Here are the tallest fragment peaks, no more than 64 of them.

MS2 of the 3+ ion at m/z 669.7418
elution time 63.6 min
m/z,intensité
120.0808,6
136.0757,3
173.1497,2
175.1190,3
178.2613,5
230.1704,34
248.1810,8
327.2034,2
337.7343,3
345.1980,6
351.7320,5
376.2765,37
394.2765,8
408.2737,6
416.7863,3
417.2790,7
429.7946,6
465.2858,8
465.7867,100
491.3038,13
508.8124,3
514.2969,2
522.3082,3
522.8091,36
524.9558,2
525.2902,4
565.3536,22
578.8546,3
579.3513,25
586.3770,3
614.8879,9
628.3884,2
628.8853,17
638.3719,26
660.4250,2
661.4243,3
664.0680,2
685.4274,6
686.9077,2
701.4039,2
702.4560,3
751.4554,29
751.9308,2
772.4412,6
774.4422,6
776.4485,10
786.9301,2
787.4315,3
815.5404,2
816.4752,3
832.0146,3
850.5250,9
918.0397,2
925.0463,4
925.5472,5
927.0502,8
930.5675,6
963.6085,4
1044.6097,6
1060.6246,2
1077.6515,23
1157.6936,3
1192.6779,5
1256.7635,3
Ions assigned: 120.0808 = Imm-F | 230.1704 = tag ion | 327.2034 = int. NLV | 345.1980 = b1 | 351.7320 = b2^2 | 376.2765 = y1 | 408.2737 = b3^2 | 465.7867 = b4^2 | 491.3038 = y2 | 514.2969 = b5-NH3^2 | 522.8091 = b5^2 | 579.3513 = b6^2 | 586.3770 = int. K(+229.16)LN(+0.98) | 628.8853 = b7^2 | 638.3719 = y3 | 664.0680 = parent-NH3^3 | 685.4274 = b8^2 | 702.4560 = b2 | 751.4554 = y4 | 815.5404 = b3 | 816.4752 = b10^2 | 832.0146 = y10^2 | 850.5250 = y5 | 930.5675 = b4 | 963.6085 = y6 | 1044.6097 = b5 | 1060.6246 = y7-NH3 | 1077.6515 = y7 | 1157.6936 = b6 | 1192.6779 = y8 | 1256.7635 = b7
Top candidate: (+229.16)-DK(+229.16)LN(+0.98)NLVLFDK(+229.16)
Probability correct: 0.99
Precursor mass error: +0.8 ppm | Matched intensity: 73% | Bonds covered: 10 of 10 | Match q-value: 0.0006 | Measured neutral mass: 2006.204 Da | Order not fixed by the main ion series: none

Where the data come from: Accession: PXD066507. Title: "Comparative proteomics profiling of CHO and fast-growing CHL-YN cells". Source species: Cricetulus griseus. The sample: tmt channels: CHO-K1-IgG cells, CHL-YN-IgG cells, lung tissue (triplicates); fraction: 12. Digestion: trypsin. The peptide ions were fragmented by HCD; the mass spectrometer was Orbitrap Fusion Lumos.